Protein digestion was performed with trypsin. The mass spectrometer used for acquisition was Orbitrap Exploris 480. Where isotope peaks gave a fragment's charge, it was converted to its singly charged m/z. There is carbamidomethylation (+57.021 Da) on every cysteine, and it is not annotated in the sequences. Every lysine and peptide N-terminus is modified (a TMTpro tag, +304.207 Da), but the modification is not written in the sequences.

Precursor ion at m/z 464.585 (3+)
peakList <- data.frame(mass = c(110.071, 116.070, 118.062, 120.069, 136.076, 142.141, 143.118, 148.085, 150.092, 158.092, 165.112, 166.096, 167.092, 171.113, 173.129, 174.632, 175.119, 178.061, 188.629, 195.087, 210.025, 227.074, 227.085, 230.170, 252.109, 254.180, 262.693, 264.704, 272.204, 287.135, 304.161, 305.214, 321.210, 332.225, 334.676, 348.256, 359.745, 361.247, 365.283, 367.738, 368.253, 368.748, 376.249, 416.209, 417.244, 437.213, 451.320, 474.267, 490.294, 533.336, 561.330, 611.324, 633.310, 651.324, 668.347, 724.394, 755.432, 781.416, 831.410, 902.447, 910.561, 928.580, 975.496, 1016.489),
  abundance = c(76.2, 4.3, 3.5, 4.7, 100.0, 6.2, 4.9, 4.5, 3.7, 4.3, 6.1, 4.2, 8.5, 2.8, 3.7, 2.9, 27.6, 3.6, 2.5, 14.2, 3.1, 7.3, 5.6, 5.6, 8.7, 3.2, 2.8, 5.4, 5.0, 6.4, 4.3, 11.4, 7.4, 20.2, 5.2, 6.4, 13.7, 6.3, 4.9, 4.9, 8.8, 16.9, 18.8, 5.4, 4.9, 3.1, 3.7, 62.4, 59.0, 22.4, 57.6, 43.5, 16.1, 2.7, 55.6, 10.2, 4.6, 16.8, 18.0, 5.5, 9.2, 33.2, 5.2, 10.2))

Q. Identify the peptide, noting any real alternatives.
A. ANAYGHGIER
Certainty: 99%
Other contenders: none close

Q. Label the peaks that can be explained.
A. 110.071 (Imm-H), 136.076 (Imm-Y), 143.118 (internal GI-CO), 158.092 (y1-NH3), 167.092 (internal GH-CO), 171.113 (internal GI), 175.119 (y1), 195.087 (internal GH), 252.109 (internal GHG), 287.135 (y2-NH3), 304.161 (y2), 305.214 (whole tag), 334.676 (y6²⁺), 348.256 (a1), 376.249 (b1), 416.209 (y7²⁺), 417.244 (y3), 437.213 (internal HGIE), 474.267 (y4), 490.294 (b2), 533.336 (a3), 561.330 (b3), 611.324 (y5), 651.324 (y6-NH3), 668.347 (y6), 724.394 (b4), 781.416 (b5), 831.410 (y7), 902.447 (y8), 975.496 (b7), 1016.489 (y9)

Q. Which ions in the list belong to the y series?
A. y1, y2, y3, y4, y5, y6, y7, y8 and y9.

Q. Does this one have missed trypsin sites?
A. None present.